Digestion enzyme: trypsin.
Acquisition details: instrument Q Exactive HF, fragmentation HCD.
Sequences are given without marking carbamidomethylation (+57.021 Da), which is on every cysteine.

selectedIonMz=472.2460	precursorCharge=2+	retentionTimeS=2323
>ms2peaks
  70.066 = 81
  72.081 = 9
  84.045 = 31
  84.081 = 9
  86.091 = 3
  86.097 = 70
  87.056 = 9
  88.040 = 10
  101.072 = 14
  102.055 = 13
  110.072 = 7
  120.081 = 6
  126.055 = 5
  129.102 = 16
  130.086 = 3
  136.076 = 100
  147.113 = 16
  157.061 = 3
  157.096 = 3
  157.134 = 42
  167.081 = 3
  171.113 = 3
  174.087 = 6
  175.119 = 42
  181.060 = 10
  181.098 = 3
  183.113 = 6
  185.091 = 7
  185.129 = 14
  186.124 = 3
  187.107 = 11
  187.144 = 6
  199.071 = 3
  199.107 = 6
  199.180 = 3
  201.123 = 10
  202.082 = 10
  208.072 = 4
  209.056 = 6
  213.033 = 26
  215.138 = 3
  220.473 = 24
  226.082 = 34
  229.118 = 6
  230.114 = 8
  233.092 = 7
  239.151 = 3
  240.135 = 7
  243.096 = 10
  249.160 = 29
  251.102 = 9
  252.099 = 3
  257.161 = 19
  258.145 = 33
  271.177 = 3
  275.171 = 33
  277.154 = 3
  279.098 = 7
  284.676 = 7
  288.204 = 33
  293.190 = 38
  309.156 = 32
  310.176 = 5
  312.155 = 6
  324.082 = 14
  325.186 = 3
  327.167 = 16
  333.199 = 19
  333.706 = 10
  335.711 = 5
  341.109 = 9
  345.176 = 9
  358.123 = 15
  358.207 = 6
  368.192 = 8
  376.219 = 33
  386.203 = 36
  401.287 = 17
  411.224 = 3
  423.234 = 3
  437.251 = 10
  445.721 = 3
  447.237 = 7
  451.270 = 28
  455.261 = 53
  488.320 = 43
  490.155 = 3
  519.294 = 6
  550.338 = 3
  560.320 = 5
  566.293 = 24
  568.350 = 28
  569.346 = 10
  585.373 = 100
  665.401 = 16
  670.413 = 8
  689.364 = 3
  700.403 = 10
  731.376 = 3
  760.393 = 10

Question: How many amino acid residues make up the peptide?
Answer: Number of residues: 8.

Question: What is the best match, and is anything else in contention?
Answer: ENDPSLLR [99%]

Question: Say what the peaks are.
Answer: 175.119 y1, 288.204 y2, 401.287 y3, 488.320 y4, 585.373 y5, 293.190 y5^2, 700.403 y6, 271.177 y2-NH3, 568.350 y5-NH3, 284.676 y5-NH3^2, 226.082 b2-H2O, 341.109 b3-H2O, 102.055 a1, 70.066 imm(P), 84.045 imm(E-H2O), 86.097 imm(L/I), 87.056 imm(N), 88.040 imm(D)